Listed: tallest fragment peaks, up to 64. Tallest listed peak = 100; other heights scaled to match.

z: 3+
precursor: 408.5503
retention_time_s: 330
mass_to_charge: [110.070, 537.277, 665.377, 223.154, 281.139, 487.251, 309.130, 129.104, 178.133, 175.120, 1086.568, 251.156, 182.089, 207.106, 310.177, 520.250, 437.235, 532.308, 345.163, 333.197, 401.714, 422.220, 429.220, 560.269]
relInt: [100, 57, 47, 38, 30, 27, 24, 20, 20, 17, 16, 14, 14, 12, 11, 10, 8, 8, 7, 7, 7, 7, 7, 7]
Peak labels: immonium H at 110.070, y1 at 175.120, a2 at 223.154, int GGGH at 309.130, y5²⁺ at 333.197, y6²⁺ at 401.714, b5 at 422.220, y9²⁺ at 487.251, y4-NH3 at 520.250, y4 at 537.277, y5 at 665.377, y10 at 1086.568
First choice: HIGGGHKQAYR
How sure: 99%
Other candidates: n/a
Chemical formula: C53H82N20O14
Monoisotopic mass: 1222.6319 Da
Share of listed intensity explained: 69%
Taxon: Escherichia coli
Residues whose order the peaks leave open: Q8-Y10

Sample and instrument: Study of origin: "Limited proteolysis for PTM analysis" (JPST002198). Protease: trypsin. MS instrument: TripleTOF 5600.